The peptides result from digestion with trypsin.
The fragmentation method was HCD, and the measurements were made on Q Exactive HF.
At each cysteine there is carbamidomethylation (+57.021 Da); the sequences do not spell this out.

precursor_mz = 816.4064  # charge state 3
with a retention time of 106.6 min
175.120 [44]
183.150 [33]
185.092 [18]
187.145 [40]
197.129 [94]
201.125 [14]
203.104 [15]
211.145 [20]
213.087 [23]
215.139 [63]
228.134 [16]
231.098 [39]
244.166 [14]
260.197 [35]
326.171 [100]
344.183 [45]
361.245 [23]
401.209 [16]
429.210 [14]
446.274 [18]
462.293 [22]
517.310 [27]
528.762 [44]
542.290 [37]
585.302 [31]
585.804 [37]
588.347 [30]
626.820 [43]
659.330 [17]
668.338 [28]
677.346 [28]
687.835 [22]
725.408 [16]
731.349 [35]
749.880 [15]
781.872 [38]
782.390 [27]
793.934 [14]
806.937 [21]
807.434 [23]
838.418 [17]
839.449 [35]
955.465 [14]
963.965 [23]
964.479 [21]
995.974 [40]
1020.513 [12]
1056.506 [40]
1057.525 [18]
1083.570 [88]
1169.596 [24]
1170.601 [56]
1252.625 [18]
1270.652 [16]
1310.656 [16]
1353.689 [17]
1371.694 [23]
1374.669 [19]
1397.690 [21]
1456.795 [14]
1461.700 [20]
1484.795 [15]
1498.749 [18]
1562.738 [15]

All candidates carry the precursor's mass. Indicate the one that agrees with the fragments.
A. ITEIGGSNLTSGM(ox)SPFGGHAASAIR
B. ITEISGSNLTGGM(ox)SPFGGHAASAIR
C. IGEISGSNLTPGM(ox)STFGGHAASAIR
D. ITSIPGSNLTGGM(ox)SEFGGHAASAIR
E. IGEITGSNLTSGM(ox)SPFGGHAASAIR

A fits best. b and y ions with a match: 21 for A, 17 for B, 7 for C, 8 for D and 18 for E.

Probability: 0.99
Annotation: 326.171 b3-H2O | 197.129 b2-H2O | 1083.570 y11 | 215.139 b2 | 1170.601 y12 | 344.183 b3 | 175.120 y1 | 187.145 a2 | 995.974 y21²⁺ | 231.098 int. TE | 781.872 y16²⁺ | 585.804 y12²⁺ | 542.290 y11²⁺ | 731.349 y15²⁺ | 839.449 y9 | 588.347 y6 | 517.310 y5 | 213.087 int. TE-H2O | 687.835 y14²⁺ | 1397.690 y15-CH4SO | 1461.700 b15 | 1374.669 y14 | 1498.749 y16-CH4SO | 185.092 int. SP | 446.274 y4 | 838.418 y17²⁺ | 659.330 y13²⁺ | 228.134 int. NL | 1310.656 y14-CH4SO | 725.408 y7 | 203.104 int. TE-CO | 1562.738 y16 | 749.880 y16-CH4SO²⁺